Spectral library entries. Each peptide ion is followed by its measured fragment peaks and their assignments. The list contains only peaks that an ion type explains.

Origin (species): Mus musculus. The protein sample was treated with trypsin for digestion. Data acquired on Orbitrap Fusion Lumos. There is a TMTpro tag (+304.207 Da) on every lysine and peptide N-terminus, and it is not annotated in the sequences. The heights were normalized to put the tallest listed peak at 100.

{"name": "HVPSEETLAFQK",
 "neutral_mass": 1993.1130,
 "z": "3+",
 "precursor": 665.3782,
 "moz": [110.071, 120.081, 305.214, 363.217, 442.274, 443.176, 451.320, 513.348, 541.342, 544.226, 561.369, 562.352, 579.379, 726.445, 797.484, 854.471, 983.513, 1066.549, 1084.560, 1169.655, 1179.635, 1197.640],
 "I": [10, 12, 19, 6, 35, 6, 100, 9, 69, 7, 9, 11, 24, 31, 20, 19, 26, 72, 30, 7, 5, 6],
 "assignment": ["imm(H)", "imm(F)", "whole tag", "b4++", "b1", "int PSEE", "y1", "a2", "b2", "int PSEET", "y2-H2O", "y2-NH3", "y2", "y3", "y4", "b5", "b6", "b7-H2O", "b7", "a8", "b8-H2O", "b8"]}
Match confidence: almost certain, 99%

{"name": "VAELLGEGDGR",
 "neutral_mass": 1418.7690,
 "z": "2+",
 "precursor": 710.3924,
 "moz": [158.092, 175.119, 215.114, 232.140, 305.214, 376.287, 404.189, 404.283, 475.320, 590.253, 604.362, 703.338, 717.446, 816.420, 830.530, 1016.499, 1188.635],
 "I": [9, 23, 9, 100, 22, 14, 23, 28, 10, 8, 29, 7, 26, 16, 13, 25, 13],
 "assignment": ["y1-NH3", "y1", "y2-NH3", "y2", "whole tag", "a1", "y4", "b1", "b2", "y6", "b3", "y7", "b4", "y8", "b5", "y10", "b9"]}
Match confidence: almost certain, 99%